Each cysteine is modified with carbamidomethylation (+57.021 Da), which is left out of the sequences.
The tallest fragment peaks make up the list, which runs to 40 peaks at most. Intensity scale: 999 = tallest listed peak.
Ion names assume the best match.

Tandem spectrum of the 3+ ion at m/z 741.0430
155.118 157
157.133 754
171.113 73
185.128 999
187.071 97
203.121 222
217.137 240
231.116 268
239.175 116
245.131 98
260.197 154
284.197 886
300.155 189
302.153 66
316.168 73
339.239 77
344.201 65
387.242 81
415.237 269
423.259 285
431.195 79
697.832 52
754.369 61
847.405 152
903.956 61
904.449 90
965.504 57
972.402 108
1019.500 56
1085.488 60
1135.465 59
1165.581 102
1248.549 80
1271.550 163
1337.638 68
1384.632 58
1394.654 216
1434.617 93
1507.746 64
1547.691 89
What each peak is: y2 = 260.197, y3 = 423.259, y8 = 965.504, y10 = 1165.581, y12 = 1337.638, y13 = 1394.654, y13++ = 697.832, y14 = 1507.746, y14++ = 754.369, y16++ = 847.405, b2 = 185.128, b3 = 284.197, b4 = 415.237, a2 = 157.133, a4 = 387.242, internal-IG = 171.113, internal-GE = 187.071, internal-VM-CO = 203.121, internal-MI-CO = 217.137, internal-VM = 231.116, internal-MI = 245.131, internal-IGE = 300.155, internal-MIG = 302.153, internal-IVM = 344.201, internal-MIGE = 431.195
Rank 1: AIVMIGEIGGDAEERAADYIK
Estimated probability: 0.99
Modified residues: none
Elemental formula: C96H157N25O33S
Error: -1.1 ppm
Matched intensity: 81%
Bonds covered: 11 of 20
Order not fixed by the main ion series: A1-I2, G6-E7, G10-D11, A12-E13, E14-D18, I20-K21

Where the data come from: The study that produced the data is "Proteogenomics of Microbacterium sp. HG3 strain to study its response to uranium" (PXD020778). The sample was prepared from Microbacterium sp. Conditions of this sample: strain: HG3. The proteins were cleaved with trypsin. Acquired on Q Exactive HF.